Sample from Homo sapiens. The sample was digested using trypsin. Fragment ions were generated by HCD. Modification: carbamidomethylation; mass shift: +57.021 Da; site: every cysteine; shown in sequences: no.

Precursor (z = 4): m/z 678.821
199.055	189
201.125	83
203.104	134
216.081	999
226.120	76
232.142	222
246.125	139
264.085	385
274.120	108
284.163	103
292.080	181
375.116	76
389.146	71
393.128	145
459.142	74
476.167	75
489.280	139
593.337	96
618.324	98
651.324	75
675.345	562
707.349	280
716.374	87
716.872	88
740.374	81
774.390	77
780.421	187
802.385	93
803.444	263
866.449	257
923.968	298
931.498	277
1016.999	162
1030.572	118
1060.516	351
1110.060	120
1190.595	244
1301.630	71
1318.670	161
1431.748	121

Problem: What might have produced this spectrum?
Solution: CMTTVSWDGDKLQCVQKGEKEGR (confidence 99%)

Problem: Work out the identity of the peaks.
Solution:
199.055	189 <unassigned>
201.125	83 <internal TV>
203.104	134 <internal TT>
216.081	999 <unassigned>
226.120	76 <unassigned>
232.142	222 <y2>
246.125	139 <internal SW-CO>
264.085	385 <a2>
274.120	108 <internal SW>
284.163	103 <unassigned>
292.080	181 <b2>
375.116	76 <b3-H2O>
389.146	71 <internal SWD>
393.128	145 <b3>
459.142	74 <unassigned>
476.167	75 <b4-H2O>
489.280	139 <y4>
593.337	96 <unassigned>
618.324	98 <y5>
651.324	75 <y11-NH3^2>
675.345	562 <y6>
707.349	280 <y18^3>
716.374	87 <y12^2>
716.872	88 <y12^2 isotope>
740.374	81 <y19^3>
774.390	77 <unassigned>
780.421	187 <y13^2>
802.385	93 <unassigned>
803.444	263 <y7>
866.449	257 <y15^2>
923.968	298 <y16^2>
931.498	277 <y8>
1016.999	162 <y17^2>
1030.572	118 <y9>
1060.516	351 <y18^2>
1110.060	120 <y19^2>
1190.595	244 <y10>
1301.630	71 <y11-NH3>
1318.670	161 <y11>
1431.748	121 <y12>

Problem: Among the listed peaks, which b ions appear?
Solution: b2 and b3.

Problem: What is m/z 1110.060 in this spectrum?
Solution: The peak at m/z 1110.060 is y19^2: the last 19 residues (VSWDGDKLQCVQKGEKEGR), charge 2+.